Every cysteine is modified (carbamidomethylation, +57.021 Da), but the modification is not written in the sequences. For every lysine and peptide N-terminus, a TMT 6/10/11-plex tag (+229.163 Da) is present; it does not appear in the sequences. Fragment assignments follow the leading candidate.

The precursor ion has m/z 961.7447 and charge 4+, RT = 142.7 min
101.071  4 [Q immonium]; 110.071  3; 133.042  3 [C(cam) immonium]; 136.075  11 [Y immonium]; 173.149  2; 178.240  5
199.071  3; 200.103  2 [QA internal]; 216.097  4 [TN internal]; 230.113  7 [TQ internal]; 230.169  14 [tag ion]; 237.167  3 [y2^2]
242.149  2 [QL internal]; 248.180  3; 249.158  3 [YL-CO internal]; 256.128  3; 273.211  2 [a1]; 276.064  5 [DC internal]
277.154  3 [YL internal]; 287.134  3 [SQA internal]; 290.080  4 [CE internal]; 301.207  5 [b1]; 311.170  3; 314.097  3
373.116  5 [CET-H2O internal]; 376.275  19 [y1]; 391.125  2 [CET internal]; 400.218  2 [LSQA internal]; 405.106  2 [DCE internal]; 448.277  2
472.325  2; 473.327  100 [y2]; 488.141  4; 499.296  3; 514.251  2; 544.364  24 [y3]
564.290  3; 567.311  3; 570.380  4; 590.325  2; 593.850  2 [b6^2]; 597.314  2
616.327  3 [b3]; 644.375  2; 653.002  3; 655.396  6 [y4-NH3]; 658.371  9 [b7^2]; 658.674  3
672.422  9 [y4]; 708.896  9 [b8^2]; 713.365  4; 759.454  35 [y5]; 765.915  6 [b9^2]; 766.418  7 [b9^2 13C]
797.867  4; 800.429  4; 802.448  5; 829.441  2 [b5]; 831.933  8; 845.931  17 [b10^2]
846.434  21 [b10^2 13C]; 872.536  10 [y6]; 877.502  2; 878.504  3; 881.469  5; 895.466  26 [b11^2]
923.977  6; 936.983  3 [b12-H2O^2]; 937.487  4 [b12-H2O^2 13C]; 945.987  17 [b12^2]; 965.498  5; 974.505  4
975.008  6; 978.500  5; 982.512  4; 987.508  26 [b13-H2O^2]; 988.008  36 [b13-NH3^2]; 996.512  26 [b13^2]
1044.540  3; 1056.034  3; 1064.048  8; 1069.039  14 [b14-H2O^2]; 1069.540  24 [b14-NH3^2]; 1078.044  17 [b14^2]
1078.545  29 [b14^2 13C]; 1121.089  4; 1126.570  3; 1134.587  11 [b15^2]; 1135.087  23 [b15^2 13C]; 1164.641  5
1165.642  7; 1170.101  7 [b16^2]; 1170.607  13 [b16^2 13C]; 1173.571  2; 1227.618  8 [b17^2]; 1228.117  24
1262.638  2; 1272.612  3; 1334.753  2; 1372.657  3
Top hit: AWEVNKETNCVTTYLADCETQLSQAPK - 99%
Precursor mass error: +1.8 ppm | Explained intensity: 77% | Bond coverage: 21 of 26 | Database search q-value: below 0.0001 | Species: Felis catus | Observed mass: 3842.950 Da

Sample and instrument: The sample was prepared from Felis catus. The sample: material: kidney cortex. The proteins were cleaved with trypsin. What were the spectra measured on? Orbitrap Fusion Lumos.